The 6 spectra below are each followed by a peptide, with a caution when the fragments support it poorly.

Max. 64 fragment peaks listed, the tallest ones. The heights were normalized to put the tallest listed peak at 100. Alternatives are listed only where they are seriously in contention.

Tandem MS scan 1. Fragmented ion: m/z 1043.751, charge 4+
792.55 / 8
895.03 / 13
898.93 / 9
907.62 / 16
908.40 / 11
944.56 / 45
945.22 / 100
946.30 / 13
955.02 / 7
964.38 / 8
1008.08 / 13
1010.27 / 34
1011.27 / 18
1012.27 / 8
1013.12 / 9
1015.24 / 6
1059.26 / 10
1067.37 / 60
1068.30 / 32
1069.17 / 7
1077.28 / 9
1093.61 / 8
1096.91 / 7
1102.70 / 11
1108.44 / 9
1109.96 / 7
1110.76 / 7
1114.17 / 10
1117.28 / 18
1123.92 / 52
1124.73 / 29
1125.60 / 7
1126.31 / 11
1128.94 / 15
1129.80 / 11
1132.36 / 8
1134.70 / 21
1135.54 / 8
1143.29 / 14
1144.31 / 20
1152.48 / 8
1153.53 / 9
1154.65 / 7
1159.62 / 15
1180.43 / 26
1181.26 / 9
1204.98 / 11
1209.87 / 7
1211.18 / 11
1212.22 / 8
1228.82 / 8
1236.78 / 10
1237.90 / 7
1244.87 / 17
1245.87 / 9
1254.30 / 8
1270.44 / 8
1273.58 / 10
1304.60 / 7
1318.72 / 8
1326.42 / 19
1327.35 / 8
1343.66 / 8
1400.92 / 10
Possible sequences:
1) ADNNFNKEQQNAFYEILNMPNLNEEQRN[+0.9840]GFIQSLK (60%)
2) ADNNFNKEQQNAFYEILNMPN[+0.9840]LNEEQRNGFIQSLK (10%)
3) ADNNFNKEQQNAFYEILNMPNLN[+0.9840]EEQRNGFIQSLK (10%)
The peaks do not settle the modification site.
Marked peaks for the leading candidate:
792.55 → y7
944.56 → y16++
1010.27 → y17++
1067.37 → y18++
1180.43 → y20++
1244.87 → y21++
1326.42 → y22++
1143.29 → b19++
907.62 → y8 or b15++
1123.92 → y19++ or y28+++

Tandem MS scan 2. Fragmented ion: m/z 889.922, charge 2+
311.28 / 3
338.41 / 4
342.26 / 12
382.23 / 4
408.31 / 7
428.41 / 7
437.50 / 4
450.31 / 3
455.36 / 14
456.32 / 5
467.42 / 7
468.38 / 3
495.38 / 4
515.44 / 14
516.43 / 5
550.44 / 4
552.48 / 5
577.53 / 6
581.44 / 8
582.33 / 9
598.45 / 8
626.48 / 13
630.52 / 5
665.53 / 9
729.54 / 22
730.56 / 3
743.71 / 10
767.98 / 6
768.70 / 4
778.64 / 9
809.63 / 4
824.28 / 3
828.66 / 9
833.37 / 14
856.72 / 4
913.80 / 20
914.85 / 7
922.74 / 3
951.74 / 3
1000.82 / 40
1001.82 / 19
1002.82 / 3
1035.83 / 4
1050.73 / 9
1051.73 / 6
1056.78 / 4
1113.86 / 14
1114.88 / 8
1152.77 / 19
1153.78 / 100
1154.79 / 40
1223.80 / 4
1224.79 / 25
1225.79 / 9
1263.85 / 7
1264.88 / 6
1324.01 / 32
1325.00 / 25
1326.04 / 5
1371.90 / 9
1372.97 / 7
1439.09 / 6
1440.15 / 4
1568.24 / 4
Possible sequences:
1) MLYFAPDLVFN[+0.9840]EYR (95%)
Explained intensity: 44%
Backbone bonds with an ion: 10 of 13
Marked peaks:
338.41 → y2
467.42 → y3
582.33 → y4
729.54 → y5
828.66 → y6
1056.78 → y8
1153.78 → y9
577.53 → y9++
1224.79 → y10
1371.90 → y11
767.98 → y12++
408.31 → b3
626.48 → b5
951.74 → b8
1050.73 → b9
450.31 → y3-NH3
598.45 → a5
730.56 → y5 13C
1051.73 → b9 13C
1154.79 → y9 13C
1225.79 → y10 13C
1372.97 → y11 13C

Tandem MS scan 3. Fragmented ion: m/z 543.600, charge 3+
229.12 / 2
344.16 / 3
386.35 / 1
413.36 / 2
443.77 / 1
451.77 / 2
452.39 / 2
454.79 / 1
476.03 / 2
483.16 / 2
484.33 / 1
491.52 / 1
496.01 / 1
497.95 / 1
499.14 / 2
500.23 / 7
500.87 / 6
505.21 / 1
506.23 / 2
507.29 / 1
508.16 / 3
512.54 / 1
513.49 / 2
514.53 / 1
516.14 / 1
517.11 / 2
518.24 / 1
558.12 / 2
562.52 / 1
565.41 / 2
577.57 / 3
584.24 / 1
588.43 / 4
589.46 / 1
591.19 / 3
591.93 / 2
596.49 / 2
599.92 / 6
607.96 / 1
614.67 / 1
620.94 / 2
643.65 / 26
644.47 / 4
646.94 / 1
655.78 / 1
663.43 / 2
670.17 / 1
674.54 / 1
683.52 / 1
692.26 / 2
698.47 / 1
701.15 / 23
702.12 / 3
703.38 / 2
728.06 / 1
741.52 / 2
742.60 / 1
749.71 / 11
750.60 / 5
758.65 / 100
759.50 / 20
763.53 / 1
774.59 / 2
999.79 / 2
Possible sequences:
1) LN[+0.9840]DSQAPKADAQQNK (95%)
Explained intensity: 60%
Backbone bonds with an ion: 8 of 14
Marked peaks:
588.43 → y5
703.38 → y6
774.59 → y7
451.77 → y8++
599.92 → y11++
643.65 → y12++
701.15 → y13++
758.65 → y14++
344.16 → b3
749.71 → y14-H2O++ or y14-NH3++
589.46 → y5 13C

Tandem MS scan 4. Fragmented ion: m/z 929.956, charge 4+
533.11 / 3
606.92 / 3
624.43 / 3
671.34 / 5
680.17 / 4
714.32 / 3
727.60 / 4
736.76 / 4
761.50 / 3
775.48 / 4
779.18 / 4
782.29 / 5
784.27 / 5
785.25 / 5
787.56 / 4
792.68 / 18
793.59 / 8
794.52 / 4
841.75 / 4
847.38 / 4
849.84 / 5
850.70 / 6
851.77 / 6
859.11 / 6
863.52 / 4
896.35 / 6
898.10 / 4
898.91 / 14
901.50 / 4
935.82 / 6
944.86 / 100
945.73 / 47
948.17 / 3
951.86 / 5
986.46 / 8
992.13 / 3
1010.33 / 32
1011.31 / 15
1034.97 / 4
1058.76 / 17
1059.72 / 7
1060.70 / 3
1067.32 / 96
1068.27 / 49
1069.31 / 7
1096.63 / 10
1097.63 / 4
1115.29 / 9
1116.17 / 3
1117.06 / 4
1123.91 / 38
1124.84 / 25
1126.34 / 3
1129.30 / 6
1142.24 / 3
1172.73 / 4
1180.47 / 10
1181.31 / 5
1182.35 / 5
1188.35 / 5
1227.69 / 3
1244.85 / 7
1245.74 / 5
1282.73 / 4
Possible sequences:
1) FNKDQQSAFYEILNMPNLNEEQRN[+0.9840]GFIQSLK (50%)
2) FNKDQQSAFYEILNMPNLNEEQRNGFIQ[+0.9840]SLK (20%)
3) FNKDQQSAFYEILNMPNLN[+0.9840]EEQRNGFIQSLK (10%)
The peaks do not settle the modification site.
Marked peaks for the leading candidate:
944.86 → y16++
1010.33 → y17++
1067.32 → y18++
1123.91 → y19++
1180.47 → y20++
986.46 → y25+++
761.50 → b6
792.68 → y7 or b13++

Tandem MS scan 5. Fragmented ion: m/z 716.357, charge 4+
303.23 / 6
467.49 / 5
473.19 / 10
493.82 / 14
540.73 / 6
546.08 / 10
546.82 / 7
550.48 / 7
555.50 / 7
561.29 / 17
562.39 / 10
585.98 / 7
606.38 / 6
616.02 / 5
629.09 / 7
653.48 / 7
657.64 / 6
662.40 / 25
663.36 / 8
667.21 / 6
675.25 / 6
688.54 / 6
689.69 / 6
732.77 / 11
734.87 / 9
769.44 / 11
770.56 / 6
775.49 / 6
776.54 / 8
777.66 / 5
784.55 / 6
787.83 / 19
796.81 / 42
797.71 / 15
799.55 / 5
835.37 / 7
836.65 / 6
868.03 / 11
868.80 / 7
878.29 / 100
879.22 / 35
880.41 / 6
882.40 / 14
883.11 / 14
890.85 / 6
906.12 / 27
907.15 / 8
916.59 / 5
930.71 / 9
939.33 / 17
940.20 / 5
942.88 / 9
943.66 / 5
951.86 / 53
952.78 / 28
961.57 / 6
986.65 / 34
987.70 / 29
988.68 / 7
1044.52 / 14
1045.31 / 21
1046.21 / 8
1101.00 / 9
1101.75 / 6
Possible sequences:
1) FNKEQQN[+0.9840]AFYEILHLPNLTEEQR (50%)
2) FN[+0.9840]KEQQNAFYEILHLPNLTEEQR (25%)
3) FNKEQQ[+0.9840]NAFYEILHLPNLTEEQR (10%)
4) FNKEQ[+0.9840]QNAFYEILHLPNLTEEQR (5%)
The peaks do not settle the modification site.
Marked peaks for the leading candidate:
303.23 → y2
561.29 → y4
662.40 → y5
986.65 → y8
493.82 → y8++
550.48 → y9++
796.81 → y13++
878.29 → y14++
951.86 → y15++
868.03 → y21+++
906.12 → y22+++
961.57 → b8
882.40 → b14++
939.33 → b15++
1101.00 → b18++
1044.52 → y17++ or b17++
663.36 → y5 13C

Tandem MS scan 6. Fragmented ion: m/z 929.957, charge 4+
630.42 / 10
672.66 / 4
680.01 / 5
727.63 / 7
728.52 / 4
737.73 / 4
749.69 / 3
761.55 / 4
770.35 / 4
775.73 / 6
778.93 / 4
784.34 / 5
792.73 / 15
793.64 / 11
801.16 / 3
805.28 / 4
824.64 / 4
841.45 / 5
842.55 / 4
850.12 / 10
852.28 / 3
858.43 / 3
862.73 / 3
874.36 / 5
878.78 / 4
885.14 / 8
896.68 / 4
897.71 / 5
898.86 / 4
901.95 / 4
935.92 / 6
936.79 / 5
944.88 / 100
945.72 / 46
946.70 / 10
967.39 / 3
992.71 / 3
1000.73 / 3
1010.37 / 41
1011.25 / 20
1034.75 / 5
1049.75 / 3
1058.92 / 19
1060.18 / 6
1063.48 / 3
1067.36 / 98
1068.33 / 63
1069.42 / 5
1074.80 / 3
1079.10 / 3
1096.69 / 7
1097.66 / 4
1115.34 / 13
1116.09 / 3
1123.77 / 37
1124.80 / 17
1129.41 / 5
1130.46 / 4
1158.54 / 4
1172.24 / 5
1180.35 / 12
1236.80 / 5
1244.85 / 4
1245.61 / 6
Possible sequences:
1) FNKDQQSAFYEILNMPNLNEEQRN[+0.9840]GFIQSLK (50%)
2) FNKDQQSAFYEILNMPNLNEEQRNGFIQ[+0.9840]SLK (10%)
The peaks do not settle the modification site.
Marked peaks for the leading candidate:
944.88 → y16++
630.42 → y16+++
1010.37 → y17++
1067.36 → y18++
1123.77 → y19++
1180.35 → y20++
850.12 → b14++
792.73 → b13++ or y7

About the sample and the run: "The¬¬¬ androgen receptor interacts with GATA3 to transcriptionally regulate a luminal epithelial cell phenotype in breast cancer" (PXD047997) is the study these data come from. This one is from Homo sapiens. Peptides were generated by digestion with trypsin. The instrument in this experiment was LTQ Orbitrap Velos; ions were fragmented by CID. Fragments were measured at unit resolution, so match them within 0.5 m/z.